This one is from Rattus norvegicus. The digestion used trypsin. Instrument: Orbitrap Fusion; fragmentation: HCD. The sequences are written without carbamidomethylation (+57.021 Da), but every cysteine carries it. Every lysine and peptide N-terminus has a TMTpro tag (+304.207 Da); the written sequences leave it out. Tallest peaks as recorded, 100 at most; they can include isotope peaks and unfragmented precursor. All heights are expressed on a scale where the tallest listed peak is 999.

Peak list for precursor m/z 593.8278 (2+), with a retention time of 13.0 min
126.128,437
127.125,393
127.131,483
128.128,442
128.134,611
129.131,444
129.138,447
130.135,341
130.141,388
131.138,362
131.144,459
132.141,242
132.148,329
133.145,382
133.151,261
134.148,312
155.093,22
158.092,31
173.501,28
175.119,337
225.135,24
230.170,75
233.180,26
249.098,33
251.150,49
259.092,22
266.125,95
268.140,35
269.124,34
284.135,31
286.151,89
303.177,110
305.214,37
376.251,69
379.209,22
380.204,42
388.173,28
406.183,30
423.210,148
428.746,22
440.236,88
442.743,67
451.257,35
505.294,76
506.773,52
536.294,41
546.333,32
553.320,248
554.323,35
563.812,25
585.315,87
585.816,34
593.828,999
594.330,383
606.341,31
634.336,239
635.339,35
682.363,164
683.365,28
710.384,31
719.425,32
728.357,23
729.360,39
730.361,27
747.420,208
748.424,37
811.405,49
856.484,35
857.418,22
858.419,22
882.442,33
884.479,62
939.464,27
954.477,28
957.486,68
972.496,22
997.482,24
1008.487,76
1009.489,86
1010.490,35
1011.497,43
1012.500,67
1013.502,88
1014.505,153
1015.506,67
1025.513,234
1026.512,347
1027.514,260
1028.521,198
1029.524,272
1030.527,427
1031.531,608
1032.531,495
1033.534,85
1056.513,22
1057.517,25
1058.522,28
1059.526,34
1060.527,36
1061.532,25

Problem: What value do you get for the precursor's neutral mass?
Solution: Applying (m/z − 1.00728) × 2 yields 1185.641 Da.

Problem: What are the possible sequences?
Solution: AEELHQR
ID confidence: confident

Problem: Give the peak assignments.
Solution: y1 = 175.119 | y2 = 303.177 | y3 = 440.236 | y4 = 553.320 | y5 = 682.363 | y6 = 811.405 | b1 = 376.251 | b2 = 505.294 | b3 = 634.336 | b4 = 747.420 | b5 = 884.479 | b5²⁺ = 442.743 | b6²⁺ = 506.773 | y1-NH3 = 158.092 | y2-NH3 = 286.151 | y3-NH3 = 423.210 | y4-NH3 = 536.294 | a3 = 606.341 | a4 = 719.425 | a5 = 856.484 | precursor-NH3²⁺ = 585.315 | precursor²⁺ = 593.828 | int(LHQ) = 379.209 | tag ion = 305.214 | tag reporter = 126.128 | tag reporter = 127.125 | tag reporter = 127.131 | tag reporter = 128.128 | tag reporter = 128.134 | tag reporter = 129.131 | tag reporter = 129.138 | tag reporter = 130.135 | tag reporter = 130.141 | tag reporter = 131.138 | tag reporter = 131.144 | tag reporter = 132.141 | tag reporter = 132.148 | tag reporter = 133.145 | tag reporter = 133.151 | tag reporter = 134.148 | y4 13C = 554.323 | precursor-NH3²⁺ 13C = 585.816 | precursor²⁺ 13C = 594.330 | b3 13C = 635.339 | y5 13C = 683.365 | b4 13C = 748.424

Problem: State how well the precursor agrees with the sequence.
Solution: The expected m/z is 593.8286, making the error -1.4 ppm.

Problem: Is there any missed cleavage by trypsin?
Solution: None were missed.